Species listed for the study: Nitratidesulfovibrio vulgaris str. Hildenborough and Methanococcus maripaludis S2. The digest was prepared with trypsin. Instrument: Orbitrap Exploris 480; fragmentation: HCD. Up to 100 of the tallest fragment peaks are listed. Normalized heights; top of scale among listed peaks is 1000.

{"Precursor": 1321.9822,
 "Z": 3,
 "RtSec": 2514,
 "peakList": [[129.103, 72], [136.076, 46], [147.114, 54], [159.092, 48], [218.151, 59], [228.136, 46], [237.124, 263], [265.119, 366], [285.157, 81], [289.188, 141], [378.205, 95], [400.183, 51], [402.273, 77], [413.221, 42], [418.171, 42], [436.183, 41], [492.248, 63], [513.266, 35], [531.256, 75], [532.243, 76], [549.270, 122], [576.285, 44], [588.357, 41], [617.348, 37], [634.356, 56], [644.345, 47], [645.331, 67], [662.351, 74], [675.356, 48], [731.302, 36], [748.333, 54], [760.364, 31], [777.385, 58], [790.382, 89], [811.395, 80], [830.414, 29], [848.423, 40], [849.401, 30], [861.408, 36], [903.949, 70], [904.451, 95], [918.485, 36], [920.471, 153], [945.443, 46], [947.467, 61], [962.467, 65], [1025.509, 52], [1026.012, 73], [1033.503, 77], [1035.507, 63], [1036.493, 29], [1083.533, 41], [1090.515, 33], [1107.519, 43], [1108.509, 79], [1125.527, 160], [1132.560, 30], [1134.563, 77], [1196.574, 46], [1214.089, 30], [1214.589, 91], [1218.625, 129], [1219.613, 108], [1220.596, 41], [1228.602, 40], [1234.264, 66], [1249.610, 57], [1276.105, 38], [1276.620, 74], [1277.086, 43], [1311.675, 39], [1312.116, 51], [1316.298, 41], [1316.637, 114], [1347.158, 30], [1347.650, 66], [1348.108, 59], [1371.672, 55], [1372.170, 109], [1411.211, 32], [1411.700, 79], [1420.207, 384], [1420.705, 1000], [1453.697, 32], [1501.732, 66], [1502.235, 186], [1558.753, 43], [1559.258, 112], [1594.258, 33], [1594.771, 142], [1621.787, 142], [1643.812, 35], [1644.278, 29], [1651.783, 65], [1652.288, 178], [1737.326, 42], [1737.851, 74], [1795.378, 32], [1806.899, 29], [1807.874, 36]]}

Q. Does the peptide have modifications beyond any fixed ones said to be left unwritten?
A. Nope.

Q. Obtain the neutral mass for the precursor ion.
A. M = (m/z − 1.00728) × 3 = 3962.925 Da.

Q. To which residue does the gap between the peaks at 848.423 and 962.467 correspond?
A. The difference is 114.044, which corresponds to asparagine (N), residue mass 114.043.

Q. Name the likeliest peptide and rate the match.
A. TYINGIDANYPPFAYVDKDGKPAGFDVDSMNWIAAK
Probability correct: 99%

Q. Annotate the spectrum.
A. 147.11 is y1, 218.15 is y2, 289.19 is y3, 402.27 is y4, 588.36 is y5, 920.47 is y8, 1035.51 is y9, 1134.56 is y10, 1249.61 is y11, 1453.70 is y13, 1621.79 is y15, 811.40 is y15++, 1806.90 is y17, 903.95 is y17++, 1025.51 is y19++, 1132.56 is y21++, 1214.09 is y22++, 1371.67 is y25++, 1420.21 is y26++, 1501.73 is y27++, 1558.75 is y28++, 1594.26 is y29++, 1651.78 is y30++, 265.12 is b2, 378.21 is b3, 492.25 is b4, 549.27 is b5, 662.35 is b6, 777.39 is b7, 848.42 is b8, 962.47 is b9, 1125.53 is b10, 1220.60 is b22++, 129.10 is y1-H2O, 1411.21 is y26-H2O++, 1411.70 is y26-NH3++, 531.26 is b5-H2O, 532.24 is b5-NH3, 644.35 is b6-H2O, 645.33 is b6-NH3, 760.36 is b7-NH3, 830.41 is b8-H2O, 945.44 is b9-NH3, 1107.52 is b10-H2O, 1108.51 is b10-NH3, 1276.11 is b24-NH3++, 237.12 is a2, 634.36 is a6, 1316.30 is parent-NH3+++, 228.14 is internal-IN, 285.16 is internal-ING, 400.18 is internal-NGID, 413.22 is internal-PPFA, 576.29 is internal-PPFAY, 675.36 is internal-PPFAYV, 136.08 is imm Y, 159.09 is imm W, 904.45 is y17++ iso1, 1026.01 is y19++ iso1, 1316.64 is parent-NH3+++ iso1, 1372.17 is y25++ iso1, 1420.71 is y26++ iso1, 1502.24 is y27++ iso1, 1559.26 is y28++ iso1, 1652.29 is y30++ iso1

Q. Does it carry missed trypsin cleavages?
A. 1 found, after K18.

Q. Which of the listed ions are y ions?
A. y1, y2, y3, y4, y5, y8, y9, y10, y11, y13, y15, y17, y19, y21, y22, y25, y26, y27, y28, y29 and y30.